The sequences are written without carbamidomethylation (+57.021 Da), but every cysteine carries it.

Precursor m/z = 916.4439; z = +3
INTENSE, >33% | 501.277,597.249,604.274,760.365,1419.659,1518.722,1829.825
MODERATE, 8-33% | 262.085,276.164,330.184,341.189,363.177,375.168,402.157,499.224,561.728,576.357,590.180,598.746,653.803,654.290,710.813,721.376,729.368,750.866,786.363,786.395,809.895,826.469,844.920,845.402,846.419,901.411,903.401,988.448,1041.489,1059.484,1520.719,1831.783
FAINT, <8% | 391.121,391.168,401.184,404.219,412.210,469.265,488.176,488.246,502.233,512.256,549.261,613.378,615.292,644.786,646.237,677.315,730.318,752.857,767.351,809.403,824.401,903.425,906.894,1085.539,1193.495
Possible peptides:
1. NM[Oxidation]ITGAAQM[Oxidation]DGAILVVAASDGPMPQTR 99%
PTMs: oxidation on M2 and oxidation on M9
Monoisotopic mass: 2746.3088 Da
Precursor mass error: +0.4 ppm
Intensity explained: 40%
Backbone bonds with an ion: 15 of 26
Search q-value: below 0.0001
Protein match: Elongation factor Tu (tuf, B2UQY9)
Taxon: Akkermansia muciniphila
Residues the ladder does not order: N1-M2, T4-A6, A7-A12, V16-A17, P22-M23, T26-R27
Peak assignments: 1419.659 (b14); 1518.722 (b15); 501.277 (y4); 604.274 (b6); 729.368 (y6); 1059.484 (y10); 276.164 (y2); 262.085 (b2); 988.448 (y9); 721.376 (y14²⁺); 786.395 (y7); 375.168 (b3); 901.411 (y8); 615.292 (y12²⁺); 1193.495 (b12); 404.219 (y3)

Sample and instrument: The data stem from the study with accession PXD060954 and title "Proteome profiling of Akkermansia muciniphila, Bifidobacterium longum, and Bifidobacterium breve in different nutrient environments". Sample: Akkermansia muciniphila ATCC BAA-835. Enzyme: trypsin. Mass spectrometer: timsTOF Pro.